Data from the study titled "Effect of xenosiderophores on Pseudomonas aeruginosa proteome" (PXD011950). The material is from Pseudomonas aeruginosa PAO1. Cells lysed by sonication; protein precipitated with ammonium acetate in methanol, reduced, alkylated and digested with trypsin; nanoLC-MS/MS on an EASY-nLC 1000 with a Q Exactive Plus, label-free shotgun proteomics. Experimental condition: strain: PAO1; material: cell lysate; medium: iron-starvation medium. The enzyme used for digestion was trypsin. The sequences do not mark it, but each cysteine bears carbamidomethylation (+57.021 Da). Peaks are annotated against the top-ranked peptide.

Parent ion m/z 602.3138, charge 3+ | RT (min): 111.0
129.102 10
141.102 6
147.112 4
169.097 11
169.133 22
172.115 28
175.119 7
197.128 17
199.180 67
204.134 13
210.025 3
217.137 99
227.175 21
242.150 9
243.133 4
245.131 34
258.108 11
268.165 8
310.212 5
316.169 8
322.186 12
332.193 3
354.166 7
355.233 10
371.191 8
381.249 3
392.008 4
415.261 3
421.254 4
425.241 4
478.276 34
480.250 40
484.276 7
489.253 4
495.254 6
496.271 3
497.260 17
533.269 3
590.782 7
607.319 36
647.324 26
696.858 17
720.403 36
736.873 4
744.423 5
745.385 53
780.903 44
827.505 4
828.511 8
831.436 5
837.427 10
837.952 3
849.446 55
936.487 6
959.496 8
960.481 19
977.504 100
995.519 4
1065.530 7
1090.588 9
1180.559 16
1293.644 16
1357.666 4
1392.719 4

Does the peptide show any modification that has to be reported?
No, nothing to report.

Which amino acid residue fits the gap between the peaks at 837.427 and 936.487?
The separation is 99.060, consistent with valine (V) at residue mass 99.068.

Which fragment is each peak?
147.112	y1
204.134	y2
332.193	y3
495.254	y4
837.427	y7
936.487	y8
1065.530	y9
533.269	y9^2+
1180.559	y10
590.782	y10^2+
1293.644	y11
647.324	y11^2+
1392.719	y12
696.858	y12^2+
745.385	y13^2+
497.260	y13^3+
780.903	y14^2+
245.131	b2
316.169	b3
129.102	y1-H2O
736.873	y13-NH3^2+
217.137	a2
268.165	int. APV
310.212	int. PVL
381.249	int. IAPV
425.241	int. PVLD

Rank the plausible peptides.
MIAPVLDEVARDYQGK
Confidence: very strong